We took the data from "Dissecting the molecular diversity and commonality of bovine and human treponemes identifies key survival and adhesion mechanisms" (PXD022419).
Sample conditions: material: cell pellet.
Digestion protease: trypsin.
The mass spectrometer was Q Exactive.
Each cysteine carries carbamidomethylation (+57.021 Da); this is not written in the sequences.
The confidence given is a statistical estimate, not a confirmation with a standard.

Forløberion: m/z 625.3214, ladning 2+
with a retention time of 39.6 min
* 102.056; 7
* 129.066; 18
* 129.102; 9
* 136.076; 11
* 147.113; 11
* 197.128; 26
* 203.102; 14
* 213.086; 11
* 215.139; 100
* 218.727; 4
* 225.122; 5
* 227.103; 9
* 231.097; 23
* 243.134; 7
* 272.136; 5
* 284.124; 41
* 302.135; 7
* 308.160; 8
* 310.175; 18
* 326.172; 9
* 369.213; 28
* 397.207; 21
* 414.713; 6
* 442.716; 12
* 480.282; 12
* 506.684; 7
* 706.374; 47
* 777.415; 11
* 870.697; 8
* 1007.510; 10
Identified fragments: a1 = 102.056, y1-H2O = 129.102, imm(Y) = 136.076, y1 = 147.113, TE-CO internal = 203.102, TE-H2O internal = 213.086, a2 = 215.139, b2-H2O = 225.122, PE internal = 227.103, TE internal = 231.097, b2 = 243.134, PEG internal = 284.124, TEA internal = 302.135, y2 = 310.175, b3-H2O = 326.172, PEGI internal = 397.207, y4 = 480.282, y6 = 706.374, y7 = 777.415, y9 = 1007.510
Top hit: EITEAPEGIYK
Reliability: 99%
Theoretical neutral mass: 1248.6238 Da | Mass error: +3.6 ppm | Matched intensity: 76% | From protein: Extracellular solute-binding protein (HMPREF9195_01649, A0AA87TEN7)